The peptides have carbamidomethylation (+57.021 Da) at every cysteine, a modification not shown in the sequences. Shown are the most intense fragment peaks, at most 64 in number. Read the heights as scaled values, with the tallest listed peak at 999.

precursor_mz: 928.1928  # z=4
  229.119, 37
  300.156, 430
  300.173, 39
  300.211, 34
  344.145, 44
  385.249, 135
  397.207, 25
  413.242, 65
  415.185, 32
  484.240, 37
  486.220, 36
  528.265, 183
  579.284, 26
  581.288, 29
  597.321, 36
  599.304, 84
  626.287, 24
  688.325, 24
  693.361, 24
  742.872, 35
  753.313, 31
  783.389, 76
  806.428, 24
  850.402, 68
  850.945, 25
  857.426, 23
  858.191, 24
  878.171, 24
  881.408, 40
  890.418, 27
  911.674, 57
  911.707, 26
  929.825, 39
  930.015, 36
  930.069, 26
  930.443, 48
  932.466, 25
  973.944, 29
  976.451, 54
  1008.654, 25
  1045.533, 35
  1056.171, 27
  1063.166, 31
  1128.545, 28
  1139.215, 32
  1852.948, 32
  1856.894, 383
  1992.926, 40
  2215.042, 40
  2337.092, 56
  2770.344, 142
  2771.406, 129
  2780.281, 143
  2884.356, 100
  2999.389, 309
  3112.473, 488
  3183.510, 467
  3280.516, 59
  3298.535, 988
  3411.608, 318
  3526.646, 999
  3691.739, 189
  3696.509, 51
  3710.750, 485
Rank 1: ALDLDALDNSHPIEVNVGHPSEVDEIFDAISYSK
Est. probability: 0.90
Chemical formula: C163H249N41O58 | Error: -10.1 ppm | Bond coverage: 11 of 33 | Observed mass: 3708.742 Da | Order not fixed by the main ion series: A1-D3, L7-N16, V17-H19, P20-I26, D28-A29, Y32-K34
Labelled peaks: y3 (397.207), y4 (484.240), y5 (597.321), y7 (783.389), y8 (930.443), y15 2+ (850.402), y18 (1992.926), b3 (300.156), b4 (413.242), b5 (528.265), b6 (599.304), y30-NH3 (3280.516), b6-H2O (581.288), b18-NH3 (1856.894), b20-H2O 2+ (1045.533), internal DLD (344.145)

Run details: Enzymatic digestion was performed using trypsin. The measurements were made on timsTOF Pro.